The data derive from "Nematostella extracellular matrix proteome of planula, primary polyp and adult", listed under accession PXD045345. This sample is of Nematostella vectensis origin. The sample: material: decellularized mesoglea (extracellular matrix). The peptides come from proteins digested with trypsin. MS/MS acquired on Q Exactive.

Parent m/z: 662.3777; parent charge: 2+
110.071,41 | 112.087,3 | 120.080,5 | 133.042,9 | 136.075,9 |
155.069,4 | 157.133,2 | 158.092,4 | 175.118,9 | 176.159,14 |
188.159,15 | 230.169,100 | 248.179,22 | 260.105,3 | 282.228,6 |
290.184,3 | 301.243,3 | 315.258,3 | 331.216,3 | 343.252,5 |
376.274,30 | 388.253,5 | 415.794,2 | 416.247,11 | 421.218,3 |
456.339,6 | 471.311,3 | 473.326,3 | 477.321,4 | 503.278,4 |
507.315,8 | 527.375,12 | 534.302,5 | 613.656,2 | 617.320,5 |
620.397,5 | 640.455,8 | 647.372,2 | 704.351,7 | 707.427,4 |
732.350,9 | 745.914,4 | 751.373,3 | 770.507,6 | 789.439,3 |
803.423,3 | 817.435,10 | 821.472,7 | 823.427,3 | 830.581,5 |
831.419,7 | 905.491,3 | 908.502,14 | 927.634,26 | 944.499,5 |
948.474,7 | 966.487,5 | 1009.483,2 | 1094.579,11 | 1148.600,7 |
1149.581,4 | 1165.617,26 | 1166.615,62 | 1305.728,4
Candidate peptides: {"(tmt)-WSNSLMK(tmt)": "99%"}
Formula: C54[13C]8H100N12[15N]2O15S | Monoisotopic mass: 1322.7422 Da | Mass error: -1.0 ppm | From protein: Kinesin motor domain-containing protein (NEMVEDRAFT_v1g168976, A7SCK0) | Species: Nematostella vectensis | Neutral mass: 1322.741 Da
Explained peaks:
* 230.169 = whole tag
* 376.274 = y1
* 908.502 = y6
* 416.247 = b1
* 817.435 = b5
* 507.315 = y2
* 821.472 = y5
* 704.351 = b4
* 948.474 = b6
* 617.320 = b3
* 620.397 = y3
* 388.253 = a1
* 707.427 = y4
* 503.278 = b2
* 789.439 = a5